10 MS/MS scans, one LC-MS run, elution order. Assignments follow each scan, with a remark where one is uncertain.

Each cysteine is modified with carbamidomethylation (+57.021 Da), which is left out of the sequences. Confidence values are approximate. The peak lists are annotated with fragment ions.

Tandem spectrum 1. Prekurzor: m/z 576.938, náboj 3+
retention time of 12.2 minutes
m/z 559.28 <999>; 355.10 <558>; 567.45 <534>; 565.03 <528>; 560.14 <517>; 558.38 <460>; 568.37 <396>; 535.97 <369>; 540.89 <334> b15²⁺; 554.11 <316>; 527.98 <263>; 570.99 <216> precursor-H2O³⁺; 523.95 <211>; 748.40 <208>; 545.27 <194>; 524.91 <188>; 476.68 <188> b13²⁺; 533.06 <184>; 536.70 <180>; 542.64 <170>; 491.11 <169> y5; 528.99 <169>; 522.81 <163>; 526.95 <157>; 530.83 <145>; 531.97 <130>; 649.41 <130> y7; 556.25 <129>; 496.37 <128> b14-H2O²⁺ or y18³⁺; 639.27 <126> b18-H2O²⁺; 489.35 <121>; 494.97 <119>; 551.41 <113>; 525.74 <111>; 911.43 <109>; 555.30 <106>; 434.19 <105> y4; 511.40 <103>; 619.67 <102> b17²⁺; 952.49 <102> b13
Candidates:
1) AGGGGHTGATGGAGAGTGTRAS (moderate)
Neutral mass: 1727.792 Da

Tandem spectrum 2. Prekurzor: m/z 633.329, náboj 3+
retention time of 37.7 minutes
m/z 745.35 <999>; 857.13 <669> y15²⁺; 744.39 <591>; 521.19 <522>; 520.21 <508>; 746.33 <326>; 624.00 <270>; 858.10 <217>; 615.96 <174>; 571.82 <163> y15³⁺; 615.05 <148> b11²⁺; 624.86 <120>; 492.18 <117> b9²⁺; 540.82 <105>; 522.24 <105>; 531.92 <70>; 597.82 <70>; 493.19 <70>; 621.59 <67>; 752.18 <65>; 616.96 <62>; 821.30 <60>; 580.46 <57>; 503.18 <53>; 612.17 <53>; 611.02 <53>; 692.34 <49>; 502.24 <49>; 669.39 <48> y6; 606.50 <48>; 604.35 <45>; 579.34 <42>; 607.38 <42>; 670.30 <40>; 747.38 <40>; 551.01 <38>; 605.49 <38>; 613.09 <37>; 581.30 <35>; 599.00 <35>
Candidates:
1) SPPISENQEFVPEKPAK as its M+1 isotope (low)
Neutral mass: 1896.965 Da (M+1 peak)

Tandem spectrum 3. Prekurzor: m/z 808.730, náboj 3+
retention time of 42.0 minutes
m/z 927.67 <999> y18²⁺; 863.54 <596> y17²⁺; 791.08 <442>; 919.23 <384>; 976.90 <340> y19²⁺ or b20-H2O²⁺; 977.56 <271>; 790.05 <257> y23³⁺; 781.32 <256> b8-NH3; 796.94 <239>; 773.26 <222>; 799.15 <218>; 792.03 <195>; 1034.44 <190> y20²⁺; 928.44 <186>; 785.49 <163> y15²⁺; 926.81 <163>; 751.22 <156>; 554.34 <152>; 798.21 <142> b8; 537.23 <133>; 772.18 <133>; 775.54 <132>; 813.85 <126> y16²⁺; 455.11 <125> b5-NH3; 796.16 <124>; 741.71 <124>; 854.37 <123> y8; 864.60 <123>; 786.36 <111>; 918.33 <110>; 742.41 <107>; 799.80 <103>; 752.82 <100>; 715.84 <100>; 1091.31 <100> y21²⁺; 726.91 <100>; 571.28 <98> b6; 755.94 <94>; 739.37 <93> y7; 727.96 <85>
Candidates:
1) GDANNVQVGSGTNIQDN(deam)SVVHVAK (low)
2) GDANNVQVGSGTN(deam)IQDNSVVHVAK (very low)
3) GDANNVQVGSGTNIQ(deam)DNSVVHVAK (very low)
The fragments leave the site open.
Neutral mass: 2423.168 Da

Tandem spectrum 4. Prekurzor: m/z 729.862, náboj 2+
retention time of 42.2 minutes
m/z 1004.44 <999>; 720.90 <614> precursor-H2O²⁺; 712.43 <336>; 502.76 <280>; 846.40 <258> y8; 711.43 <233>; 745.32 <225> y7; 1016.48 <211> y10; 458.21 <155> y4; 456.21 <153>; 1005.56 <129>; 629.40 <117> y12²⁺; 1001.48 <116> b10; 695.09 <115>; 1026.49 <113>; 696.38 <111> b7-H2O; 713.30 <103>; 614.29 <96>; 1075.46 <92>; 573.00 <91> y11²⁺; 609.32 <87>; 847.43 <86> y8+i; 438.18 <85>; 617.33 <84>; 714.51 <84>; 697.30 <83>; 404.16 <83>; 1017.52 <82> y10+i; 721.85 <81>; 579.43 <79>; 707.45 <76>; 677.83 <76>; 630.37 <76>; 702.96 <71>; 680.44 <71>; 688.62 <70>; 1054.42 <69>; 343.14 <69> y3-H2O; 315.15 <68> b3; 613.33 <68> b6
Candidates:
1) NSLQGLTN(deam)GDPVSR (very high)
Calculated monoisotopic mass: 1457.7110 Da
Share of listed intensity explained: 37%
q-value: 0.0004
Neutral mass: 1457.709 Da
Residues whose order the peaks leave open: N1-S2, G5-L6, N8-D10, P11-R14

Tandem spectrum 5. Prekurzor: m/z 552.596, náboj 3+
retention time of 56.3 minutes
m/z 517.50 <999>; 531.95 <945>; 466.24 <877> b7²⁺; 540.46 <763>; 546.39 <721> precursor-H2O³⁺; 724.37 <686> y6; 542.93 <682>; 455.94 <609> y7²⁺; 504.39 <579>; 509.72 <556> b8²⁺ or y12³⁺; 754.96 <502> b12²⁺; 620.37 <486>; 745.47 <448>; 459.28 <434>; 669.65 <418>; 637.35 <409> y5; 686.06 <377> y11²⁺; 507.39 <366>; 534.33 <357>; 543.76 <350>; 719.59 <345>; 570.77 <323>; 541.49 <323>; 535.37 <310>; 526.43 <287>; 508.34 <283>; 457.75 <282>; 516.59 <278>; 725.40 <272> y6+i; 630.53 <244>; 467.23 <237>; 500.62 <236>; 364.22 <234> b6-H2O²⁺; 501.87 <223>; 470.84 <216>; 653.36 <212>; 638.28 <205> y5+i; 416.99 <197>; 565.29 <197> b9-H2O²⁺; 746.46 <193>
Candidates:
1) QRDETDWSEIFTK as its M+1 isotope (very high)
Calculated monoisotopic mass: 1653.7635 Da
Share of listed intensity explained: 34%
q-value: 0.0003
Neutral mass: 1654.766 Da (M+1 peak)
Residues whose order the peaks leave open: Q1-R2, D3-D6, E9-T12

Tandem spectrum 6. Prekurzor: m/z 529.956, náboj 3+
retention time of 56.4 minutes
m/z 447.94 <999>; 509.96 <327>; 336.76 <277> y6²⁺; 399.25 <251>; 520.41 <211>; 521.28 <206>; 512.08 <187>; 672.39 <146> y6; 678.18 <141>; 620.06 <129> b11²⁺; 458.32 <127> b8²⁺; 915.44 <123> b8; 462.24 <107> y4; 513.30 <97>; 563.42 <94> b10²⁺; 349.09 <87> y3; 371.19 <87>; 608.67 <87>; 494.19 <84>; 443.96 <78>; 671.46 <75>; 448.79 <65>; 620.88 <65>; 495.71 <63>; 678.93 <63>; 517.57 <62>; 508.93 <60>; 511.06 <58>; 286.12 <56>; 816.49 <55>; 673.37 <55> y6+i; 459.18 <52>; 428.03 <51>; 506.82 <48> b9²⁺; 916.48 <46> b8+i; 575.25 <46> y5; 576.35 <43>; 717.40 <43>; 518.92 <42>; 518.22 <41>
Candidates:
1) KPENIFDAPLLSSR as its M+1 isotope (moderate)
Neutral mass: 1586.846 Da (M+1 peak)

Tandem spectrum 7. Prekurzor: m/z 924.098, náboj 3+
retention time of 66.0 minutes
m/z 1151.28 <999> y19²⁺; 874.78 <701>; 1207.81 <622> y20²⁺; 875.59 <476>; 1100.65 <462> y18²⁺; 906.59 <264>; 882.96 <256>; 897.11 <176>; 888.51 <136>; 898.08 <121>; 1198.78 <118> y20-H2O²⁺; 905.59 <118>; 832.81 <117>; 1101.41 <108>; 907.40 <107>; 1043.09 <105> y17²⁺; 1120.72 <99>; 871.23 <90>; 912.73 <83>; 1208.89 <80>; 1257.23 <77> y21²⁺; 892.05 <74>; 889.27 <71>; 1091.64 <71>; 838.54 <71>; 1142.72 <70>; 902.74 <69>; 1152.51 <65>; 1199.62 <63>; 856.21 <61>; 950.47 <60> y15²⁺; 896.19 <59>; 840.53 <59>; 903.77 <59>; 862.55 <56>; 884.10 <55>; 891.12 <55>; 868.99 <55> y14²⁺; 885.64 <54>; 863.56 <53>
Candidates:
1) VSAVLTN(deam)GQYMLNLDCDHYINNSK (moderate)
Neutral mass: 2769.272 Da

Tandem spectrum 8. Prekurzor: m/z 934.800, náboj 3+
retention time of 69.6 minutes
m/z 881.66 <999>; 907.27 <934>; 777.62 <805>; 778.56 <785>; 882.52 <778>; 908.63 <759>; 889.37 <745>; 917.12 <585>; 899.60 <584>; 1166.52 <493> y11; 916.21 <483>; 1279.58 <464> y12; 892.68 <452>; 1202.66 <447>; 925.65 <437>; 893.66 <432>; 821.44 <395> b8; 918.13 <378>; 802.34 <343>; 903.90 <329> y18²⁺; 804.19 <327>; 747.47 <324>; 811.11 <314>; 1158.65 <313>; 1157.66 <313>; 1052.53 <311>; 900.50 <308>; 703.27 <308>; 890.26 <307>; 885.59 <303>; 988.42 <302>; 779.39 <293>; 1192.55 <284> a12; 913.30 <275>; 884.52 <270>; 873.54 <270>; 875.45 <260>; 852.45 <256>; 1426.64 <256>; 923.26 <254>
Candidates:
1) YALMPSSASSPQASSGLPAAEVMPIPNK as its M+1 isotope (low)
2) VSSPKSVTLPNSNVLECPNCFDPLK (very low)
The fragments do not clearly separate these candidates.
Neutral mass: 2801.378 Da (M+1 peak)

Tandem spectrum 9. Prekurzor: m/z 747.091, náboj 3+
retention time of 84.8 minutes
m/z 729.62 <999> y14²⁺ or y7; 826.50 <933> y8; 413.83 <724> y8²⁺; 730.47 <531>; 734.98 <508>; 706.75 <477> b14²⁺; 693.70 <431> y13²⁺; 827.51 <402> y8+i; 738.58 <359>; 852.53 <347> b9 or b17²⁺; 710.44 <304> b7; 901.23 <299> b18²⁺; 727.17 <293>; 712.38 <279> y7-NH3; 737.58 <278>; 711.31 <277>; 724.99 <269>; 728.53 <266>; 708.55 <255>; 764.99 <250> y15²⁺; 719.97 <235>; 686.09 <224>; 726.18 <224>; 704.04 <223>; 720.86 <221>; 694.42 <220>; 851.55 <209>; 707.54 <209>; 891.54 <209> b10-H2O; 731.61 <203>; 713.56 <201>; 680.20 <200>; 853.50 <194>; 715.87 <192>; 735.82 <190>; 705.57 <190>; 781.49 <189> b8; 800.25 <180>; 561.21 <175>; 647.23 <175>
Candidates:
1) ELIVAALAAGEFNLPPPPPPPK as its M+1 isotope (low)
Neutral mass: 2238.251 Da (M+1 peak)

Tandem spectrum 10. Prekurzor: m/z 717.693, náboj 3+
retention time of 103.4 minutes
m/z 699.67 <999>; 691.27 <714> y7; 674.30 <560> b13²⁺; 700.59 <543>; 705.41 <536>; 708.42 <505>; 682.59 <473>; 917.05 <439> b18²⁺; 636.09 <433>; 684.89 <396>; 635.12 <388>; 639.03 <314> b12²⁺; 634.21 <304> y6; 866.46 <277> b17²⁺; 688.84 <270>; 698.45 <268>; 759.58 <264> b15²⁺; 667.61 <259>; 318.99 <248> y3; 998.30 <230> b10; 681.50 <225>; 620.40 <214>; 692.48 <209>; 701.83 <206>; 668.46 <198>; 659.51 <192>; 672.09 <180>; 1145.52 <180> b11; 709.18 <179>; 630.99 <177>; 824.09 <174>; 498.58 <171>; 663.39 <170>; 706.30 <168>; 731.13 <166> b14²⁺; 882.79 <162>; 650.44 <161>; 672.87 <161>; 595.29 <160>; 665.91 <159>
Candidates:
1) LSVVQDVADAFMALGDVTN(deam)GK (moderate)
Neutral mass: 2150.057 Da

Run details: Digestion enzyme: trypsin. These are CID spectra. MS2 resolution: low (0.5 m/z tolerance).